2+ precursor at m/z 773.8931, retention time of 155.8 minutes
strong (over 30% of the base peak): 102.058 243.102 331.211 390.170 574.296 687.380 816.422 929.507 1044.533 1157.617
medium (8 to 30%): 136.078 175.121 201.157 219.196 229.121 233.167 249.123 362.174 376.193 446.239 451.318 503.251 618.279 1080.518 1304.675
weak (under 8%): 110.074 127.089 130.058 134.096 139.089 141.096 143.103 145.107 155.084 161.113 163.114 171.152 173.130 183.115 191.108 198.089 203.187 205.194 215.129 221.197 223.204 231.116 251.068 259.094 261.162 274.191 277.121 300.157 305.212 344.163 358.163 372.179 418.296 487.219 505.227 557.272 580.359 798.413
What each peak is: y1 175.12, internal LD 229.12, internal FL-CO 233.17, b2 243.10, internal EF-CO 249.12, internal FL 261.16, y2 274.19, internal EF 277.12, y3 331.21, internal DLE 358.16, a3 362.17, b3 390.17, y4 446.24, b4 503.25, internal EFLD 505.23, y5-NH3 557.27, y5 574.30, b5 618.28, y6 687.38, y7-H2O 798.41, y7 816.42, y8 929.51, y9 1044.53, y10 1157.62, y11 1304.68
Interpretation: [Acetyl]-AEFLDLEIQDGVR [secure, 99%]
Formula: C68H107N17O24; Theoretical neutral mass: 1545.7675 Da; Precursor mass error: +2.7 ppm; Explained intensity: 74%; Backbone bonds with an ion: 11 of 12; Observed mass: 1545.772 Da; Order not fixed by the main ion series: A1-E2

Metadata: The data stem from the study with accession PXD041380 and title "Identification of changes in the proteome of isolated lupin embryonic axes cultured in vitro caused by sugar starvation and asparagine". Species listed for the study: Lupinus albus and Lupinus mutabilis. The sample: material: embryonic axes; time: 96 h in vitro culture; medium: Heller medium. Proteolytic enzyme: trypsin. The data come from Q Exactive.